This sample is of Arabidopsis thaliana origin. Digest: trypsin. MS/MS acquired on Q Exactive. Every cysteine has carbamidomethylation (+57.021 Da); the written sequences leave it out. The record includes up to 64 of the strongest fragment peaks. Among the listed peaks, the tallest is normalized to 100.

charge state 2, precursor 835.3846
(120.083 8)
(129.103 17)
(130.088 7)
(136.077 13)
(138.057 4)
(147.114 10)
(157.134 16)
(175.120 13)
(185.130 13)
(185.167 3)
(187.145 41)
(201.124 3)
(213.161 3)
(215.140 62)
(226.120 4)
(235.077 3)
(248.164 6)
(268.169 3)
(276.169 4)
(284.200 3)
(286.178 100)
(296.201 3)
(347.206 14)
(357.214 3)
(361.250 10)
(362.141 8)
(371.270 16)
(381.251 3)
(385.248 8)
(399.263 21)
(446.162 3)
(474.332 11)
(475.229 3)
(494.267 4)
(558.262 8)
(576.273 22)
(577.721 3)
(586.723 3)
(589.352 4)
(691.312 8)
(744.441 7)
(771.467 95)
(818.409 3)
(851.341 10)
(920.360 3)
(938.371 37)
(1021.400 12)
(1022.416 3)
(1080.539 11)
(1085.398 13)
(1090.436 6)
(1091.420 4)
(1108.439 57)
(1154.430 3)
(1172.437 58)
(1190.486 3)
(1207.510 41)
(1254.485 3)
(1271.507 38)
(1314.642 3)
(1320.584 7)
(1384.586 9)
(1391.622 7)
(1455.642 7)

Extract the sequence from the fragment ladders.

Precursor m/z 835.3846, charge 2+, neutral mass 1668.755 Da.

From the C-terminus, the y series, with water plus one proton (19.018) as its origin:
y1 175.120: +156.102 = R
y2 276.169: +101.049 = T
y3 347.206: +71.037 = A
y5 576.273: +229.067 = a gap that fits D + N (order open)
y6 691.312: +115.039 = D
y7 851.341: +160.029 = C(+57.02)
y8 938.371: +87.030 = S
y9 1085.398: +147.027 = M(+15.99)
y10 1172.437: +87.039 = S
y11 1271.507: +99.070 = V
y12 1384.586: +113.079 = L/I
y13 1455.642: +71.056 = A
Spacing between the final y ion and MH+: 214.12 = a gap that fits L/I + T (order open)

Start at 1.007 (a proton) and follow the b series from the N-terminus:
b2 215.140: +214.133 = a gap that fits L/I + T (order open)
b3 286.178: +71.038 = A
b4 399.263: +113.085 = L/I

Combined: <gap 214.133>ALVSM[Oxidation]SCD<gap 229.067>ATR. These steps give only the mass of each gap. I and L are not distinguished.

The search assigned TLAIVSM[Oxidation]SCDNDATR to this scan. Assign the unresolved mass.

214.133 = TL (calculated 214.132)
229.067 = ND (calculated 229.070)
Whole peptide: calculated 1668.745 Da, measured 1668.755.

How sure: secure, 99%
Peaks accounted for: 157.134 (internal LA-CO), 175.120 (y1), 185.130 (internal LA), 185.167 (internal IV-CO), 187.145 (a2), 213.161 (internal IV), 215.140 (b2), 235.077 (internal SM[Oxidation]), 268.169 (b3-H2O), 276.169 (y2), 284.200 (internal AIV), 286.178 (b3), 347.206 (y3), 371.270 (a4), 381.251 (b4-H2O), 399.263 (b4), 558.262 (y5-H2O), 576.273 (y5), 577.721 (y10-H2O(2+)), 586.723 (y10(2+)), 691.312 (y6), 851.341 (y7), 920.360 (y8-H2O), 938.371 (y8), 1021.400 (y9-CH4SO), 1085.398 (y9), 1108.439 (y10-CH4SO), 1154.430 (y10-H2O), 1172.437 (y10), 1207.510 (y11-CH4SO), 1254.485 (y11-NH3), 1271.507 (y11), 1384.586 (y12), 1391.622 (y13-CH4SO), 1455.642 (y13)